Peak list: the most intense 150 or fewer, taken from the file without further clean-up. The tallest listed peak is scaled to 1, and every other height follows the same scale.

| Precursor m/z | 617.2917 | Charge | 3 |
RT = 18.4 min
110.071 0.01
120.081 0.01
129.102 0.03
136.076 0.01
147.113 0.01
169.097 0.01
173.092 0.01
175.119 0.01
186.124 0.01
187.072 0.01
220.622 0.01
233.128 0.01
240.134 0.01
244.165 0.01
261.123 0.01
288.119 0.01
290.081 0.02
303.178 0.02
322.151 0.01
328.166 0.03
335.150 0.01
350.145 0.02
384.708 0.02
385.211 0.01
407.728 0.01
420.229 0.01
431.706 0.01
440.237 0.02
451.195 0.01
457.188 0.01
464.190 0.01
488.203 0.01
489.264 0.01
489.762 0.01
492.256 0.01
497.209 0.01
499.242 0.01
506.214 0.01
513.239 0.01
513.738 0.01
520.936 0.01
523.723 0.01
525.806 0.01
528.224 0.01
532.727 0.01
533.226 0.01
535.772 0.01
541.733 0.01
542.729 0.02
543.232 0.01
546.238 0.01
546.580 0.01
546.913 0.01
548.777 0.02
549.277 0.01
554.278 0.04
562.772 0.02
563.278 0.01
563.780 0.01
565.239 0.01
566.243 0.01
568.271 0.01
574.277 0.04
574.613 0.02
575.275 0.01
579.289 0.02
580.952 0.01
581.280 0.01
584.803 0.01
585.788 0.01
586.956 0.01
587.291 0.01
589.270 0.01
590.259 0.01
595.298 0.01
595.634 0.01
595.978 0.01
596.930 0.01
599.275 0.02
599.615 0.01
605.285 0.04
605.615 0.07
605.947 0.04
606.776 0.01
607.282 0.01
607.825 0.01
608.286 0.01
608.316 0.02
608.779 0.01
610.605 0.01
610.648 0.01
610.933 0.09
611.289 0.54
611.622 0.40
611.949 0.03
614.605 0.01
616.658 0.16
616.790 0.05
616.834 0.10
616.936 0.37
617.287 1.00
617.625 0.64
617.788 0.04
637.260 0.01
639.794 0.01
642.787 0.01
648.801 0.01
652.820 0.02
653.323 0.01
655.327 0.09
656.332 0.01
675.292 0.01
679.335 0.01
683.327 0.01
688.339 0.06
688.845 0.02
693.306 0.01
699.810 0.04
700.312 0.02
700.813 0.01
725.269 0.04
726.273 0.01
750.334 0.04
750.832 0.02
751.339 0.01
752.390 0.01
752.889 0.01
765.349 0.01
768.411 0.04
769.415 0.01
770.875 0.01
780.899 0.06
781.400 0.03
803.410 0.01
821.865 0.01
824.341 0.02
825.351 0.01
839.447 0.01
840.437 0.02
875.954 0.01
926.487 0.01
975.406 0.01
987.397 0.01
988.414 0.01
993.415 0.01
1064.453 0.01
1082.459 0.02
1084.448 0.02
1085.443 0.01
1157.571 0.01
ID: EC[Carbamidomethyl]GKAFSSGSALTNHQR
ID confidence: 0.99
Modifications: carbamidomethylation on C2; Mass error: -0.2 ppm; Explained intensity: 34%; Observed mass: 1848.853 Da; Order not shown by the fragments: none
Annotated peaks:
* 611.289 = precursor-18^3
* 611.622 = precursor-18^3+i
* 655.327 = y5
* 780.899 = y15^2
* 688.339 = y13^2
* 768.411 = y6
* 554.278 = y4
* 574.277 = y16^3
* 781.400 = y15^2+i
* 328.166 = y5^2
* 384.708 = y6^2
* 652.820 = y12^2
* 688.845 = y13^2+i
* 574.613 = y16^3+i
* 579.289 = y11^2
* 303.178 = y2
* 1082.459 = b11
* 290.081 = b2
* 440.237 = y3
* 1064.453 = b11-18
* 420.229 = y7^2
* 546.238 = b5
* 175.119 = y1
* 675.292 = b6-18
* 839.447 = y7
* 656.332 = y5+i
* 532.727 = b11-18^2
* 765.349 = b15-18^2
* 186.124 = int. GK
* 653.323 = y12^2+i
* 541.733 = b11^2
* 385.211 = y6^2+i
* 528.224 = b5-18
* 110.071 = immonium H
* 535.772 = y10^2
* 769.415 = y6+i
* 492.256 = y9^2
* 752.390 = y14^2
* 639.794 = b13-18^2
* 497.209 = b10-18^2
* 520.936 = y15^3
* 993.415 = b10-18
* 220.622 = y3^2
* 693.306 = b6
* 926.487 = y8
* 120.081 = immonium F
* 533.226 = b11-18^2+i
* 506.214 = b10^2
* 589.270 = b12-18^2
* 457.188 = b4-18
* 679.335 = y13-18^2
* 752.889 = y14^2+i
* 1157.571 = y11
* 648.801 = b13^2

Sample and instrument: The sample: run type: standard. Which fragmentation method? HCD. Source: synthetic peptides.